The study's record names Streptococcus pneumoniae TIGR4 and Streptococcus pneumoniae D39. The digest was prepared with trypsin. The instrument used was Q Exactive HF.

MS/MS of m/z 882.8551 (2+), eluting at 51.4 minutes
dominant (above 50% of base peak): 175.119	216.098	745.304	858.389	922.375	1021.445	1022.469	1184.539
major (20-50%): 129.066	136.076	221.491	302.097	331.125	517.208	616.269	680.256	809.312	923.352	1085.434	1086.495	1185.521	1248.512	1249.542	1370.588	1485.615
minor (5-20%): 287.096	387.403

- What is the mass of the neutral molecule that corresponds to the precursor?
  Mass (neutral) 1763.696 Da, computed as (m/z − 1.00728) × 2.

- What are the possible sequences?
  TNDGEYYLENM[Oxidation]EDR, probability 99%

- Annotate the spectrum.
  - 136.076: imm(Y)
- 175.119: y1
- 216.098: b2
- 287.096: internal NDG
- 302.097: internal DGE
- 331.125: b3
- 616.269: y5-CH4SO
- 680.256: b6
- 809.312: y6
- 858.389: y7-CH4SO
- 922.375: y7
- 1085.434: b9
- 1248.512: y9
- 1370.588: y11-CH4SO
- 1485.615: y12-CH4SO